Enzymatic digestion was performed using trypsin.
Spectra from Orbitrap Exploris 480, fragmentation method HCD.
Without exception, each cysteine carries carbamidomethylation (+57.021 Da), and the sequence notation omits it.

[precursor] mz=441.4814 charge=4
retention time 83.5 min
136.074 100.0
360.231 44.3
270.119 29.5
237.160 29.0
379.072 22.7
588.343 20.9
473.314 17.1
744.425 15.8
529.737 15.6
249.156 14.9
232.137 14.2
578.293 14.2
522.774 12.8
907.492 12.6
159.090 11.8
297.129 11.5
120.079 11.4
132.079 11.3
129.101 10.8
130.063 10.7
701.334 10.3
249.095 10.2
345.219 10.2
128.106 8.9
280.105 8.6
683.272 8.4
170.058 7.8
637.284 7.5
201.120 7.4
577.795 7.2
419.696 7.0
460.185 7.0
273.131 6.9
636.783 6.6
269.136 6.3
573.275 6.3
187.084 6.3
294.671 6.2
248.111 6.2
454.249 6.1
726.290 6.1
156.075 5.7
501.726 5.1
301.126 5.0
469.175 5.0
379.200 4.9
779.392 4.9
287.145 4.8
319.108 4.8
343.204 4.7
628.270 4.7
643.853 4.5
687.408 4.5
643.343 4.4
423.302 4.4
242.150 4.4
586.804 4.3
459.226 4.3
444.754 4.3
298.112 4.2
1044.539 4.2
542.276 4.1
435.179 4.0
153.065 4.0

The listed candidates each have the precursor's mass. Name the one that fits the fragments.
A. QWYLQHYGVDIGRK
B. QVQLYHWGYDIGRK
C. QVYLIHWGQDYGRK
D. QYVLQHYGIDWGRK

A, i.e. QWYLQHYGVDIGRK.

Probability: 99%
Ion assignments:
| m/z | ion |
|---|---|
| 136.074 | Imm-Y |
| 360.231 | y3 |
| 237.160 | y4(2+) |
| 588.343 | y5 |
| 473.314 | y4 |
| 744.425 | y7 |
| 529.737 | b8-H2O(2+) |
| 578.293 | y10-NH3(2+) |
| 522.774 | y9(2+) |
| 907.492 | y8 |
| 159.090 | Imm-W |
| 297.129 | b2-H2O |
| 129.101 | y1-H2O |
| 701.334 | b5-H2O |
| 637.284 | b10-NH3(2+) |
| 577.795 | y10-H2O(2+) |
| 419.696 | b6-H2O(2+) |
| 460.185 | b3-H2O |
| 273.131 | HY-CO internal |
| 636.783 | b10-H2O(2+) |
| 573.275 | b4-H2O |
| 294.671 | y5(2+) |
| 454.249 | y8(2+) |
| 501.726 | b7-NH3(2+) |
| 301.126 | HY internal |
| 287.145 | a2 |
| 343.204 | y3-NH3 |
| 687.408 | y6 |
| 643.343 | y11(2+) |
| 586.804 | y10(2+) |
| 298.112 | b2-NH3 |
| 1044.539 | y9 |
| 435.179 | YGVD internal |